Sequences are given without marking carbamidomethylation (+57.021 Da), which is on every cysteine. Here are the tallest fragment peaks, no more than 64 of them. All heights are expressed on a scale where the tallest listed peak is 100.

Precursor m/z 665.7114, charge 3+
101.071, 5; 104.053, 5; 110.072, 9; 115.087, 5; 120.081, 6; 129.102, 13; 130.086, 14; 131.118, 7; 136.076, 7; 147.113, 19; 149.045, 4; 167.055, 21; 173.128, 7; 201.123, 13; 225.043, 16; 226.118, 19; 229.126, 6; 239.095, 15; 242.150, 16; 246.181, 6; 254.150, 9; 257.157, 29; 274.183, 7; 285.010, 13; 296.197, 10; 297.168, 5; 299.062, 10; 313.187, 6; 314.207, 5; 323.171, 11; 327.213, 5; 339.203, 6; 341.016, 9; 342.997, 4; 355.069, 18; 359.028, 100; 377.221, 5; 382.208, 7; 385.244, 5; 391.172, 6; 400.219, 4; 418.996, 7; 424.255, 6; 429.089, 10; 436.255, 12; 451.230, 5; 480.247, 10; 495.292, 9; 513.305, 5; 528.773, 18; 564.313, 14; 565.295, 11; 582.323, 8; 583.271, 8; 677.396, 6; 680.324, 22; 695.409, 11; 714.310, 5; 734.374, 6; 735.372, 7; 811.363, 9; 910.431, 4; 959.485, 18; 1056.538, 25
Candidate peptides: {"LQASLLSILPPQIEDMVK": 0.99}
Elemental formula: C90H155N21O27S | Theoretical neutral mass: 1994.1122 Da | Matched intensity: 41% | Cleavages seen: 10 of 17 | Measured neutral mass: 1994.112 Da | Order not shown by the fragments: L1-Q2, L6-L9, P11-Q12, I13-D15
Assignments: 147.113 is y1, 246.181 is y2, 377.221 is y3, 734.374 is y6, 959.485 is y8, 480.247 is y8^2, 1056.538 is y9, 528.773 is y9^2, 242.150 is b2, 313.187 is b3, 400.219 is b4, 513.305 is b5, 129.102 is y1-18, 130.086 is y1-17, 382.208 is b4-18, 495.292 is b5-18, 695.409 is b7-18, 296.197 is internal-SLL-18, 314.207 is internal-SLL, 323.171 is internal-PPQ, 339.203 is internal-PQI, 385.244 is internal-ASLL, 436.255 is internal-LPPQ, 565.295 is internal-PPQIE, 583.271 is internal-PQIED, 680.324 is internal-PPQIED, 714.310 is internal-PQIEDM, 101.071 is immonium Q, 104.053 is immonium M

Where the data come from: Organism(s): Rattus norvegicus. Conditions of this sample: method: nanoLC-MS/MS, data-dependent acquisition, label-free. The proteins were cleaved with trypsin.